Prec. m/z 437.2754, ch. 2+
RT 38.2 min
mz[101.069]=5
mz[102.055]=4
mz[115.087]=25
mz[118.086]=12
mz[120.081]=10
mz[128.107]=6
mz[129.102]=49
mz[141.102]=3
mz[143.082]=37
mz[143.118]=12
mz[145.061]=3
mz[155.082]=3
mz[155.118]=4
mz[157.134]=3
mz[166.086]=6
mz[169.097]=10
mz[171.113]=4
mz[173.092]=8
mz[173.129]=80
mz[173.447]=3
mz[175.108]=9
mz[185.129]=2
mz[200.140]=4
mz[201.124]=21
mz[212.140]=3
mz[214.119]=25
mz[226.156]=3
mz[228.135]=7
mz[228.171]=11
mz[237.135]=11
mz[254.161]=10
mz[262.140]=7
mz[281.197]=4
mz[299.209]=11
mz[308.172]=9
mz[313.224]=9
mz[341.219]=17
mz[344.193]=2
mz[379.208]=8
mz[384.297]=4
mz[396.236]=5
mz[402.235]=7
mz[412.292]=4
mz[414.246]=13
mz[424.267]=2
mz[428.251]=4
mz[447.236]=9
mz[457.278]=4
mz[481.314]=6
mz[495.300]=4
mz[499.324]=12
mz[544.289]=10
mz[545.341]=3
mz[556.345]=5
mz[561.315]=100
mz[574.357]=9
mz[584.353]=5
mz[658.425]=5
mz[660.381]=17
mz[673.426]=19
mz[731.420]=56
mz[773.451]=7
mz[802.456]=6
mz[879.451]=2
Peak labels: 118.086 = y1 +V; 175.108 = y2 +G; 262.140 = y3 +S; 574.357 = y6 +KAI; 673.426 = y7 +V; 201.124 = b2 +TV; 499.324 = b5 +VKA; 428.251 = y5-18; 556.345 = y6-18; 481.314 = b5-18; 341.219 = b7-18^2+; 173.129 = a2; 299.209 = internal VKA; 313.224 = internal KAI; 412.292 = internal VKAI
Candidate: TVVKAISGV [0.99]
Modified residues: none
Observed mass: 872.536 Da
Stretches of unproven order: T1-V2, K4-A5
Another precursor seems to contribute: AAAVPRAAF [z=2] - 143.082 = b2; 166.086 = y1; 214.119 = b3; 561.315 = y5; 660.381 = y6; 731.420 = y7; 802.456 = y8

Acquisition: Organism: Homo sapiens. Note that the peptides were measured with no protease digestion. Mass spectrometer used: Orbitrap Fusion.